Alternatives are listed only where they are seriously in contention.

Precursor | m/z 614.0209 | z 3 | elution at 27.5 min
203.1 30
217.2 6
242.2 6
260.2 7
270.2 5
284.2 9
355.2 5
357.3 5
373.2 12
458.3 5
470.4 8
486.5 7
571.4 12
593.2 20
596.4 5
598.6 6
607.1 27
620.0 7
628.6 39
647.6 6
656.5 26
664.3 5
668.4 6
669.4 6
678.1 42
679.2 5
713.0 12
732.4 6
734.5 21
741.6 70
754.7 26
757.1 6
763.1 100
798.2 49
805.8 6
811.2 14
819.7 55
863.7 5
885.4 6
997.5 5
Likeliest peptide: not identified
Measured neutral mass: 1839.041 Da

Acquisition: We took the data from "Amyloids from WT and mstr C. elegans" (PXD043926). Sample from Caenorhabditis elegans. The study profiles the amyloid proteome of Caenorhabditis elegans, comparing wild-type (N2) worms with an mstr strain. Amyloids were enriched from young adult worms and analysed by bottom-up proteomics. Sample details: strain: N2; genotype: wild type; material: whole worms; time: young adult; extract: amyloid enrichment (water-recovered, NaCl-precipitated insoluble fraction). Digestion protease: trypsin. Recorded with HCD fragmentation (instrument: Orbitrap Fusion Lumos). Fragments were measured at unit resolution, so match them within 0.5 m/z.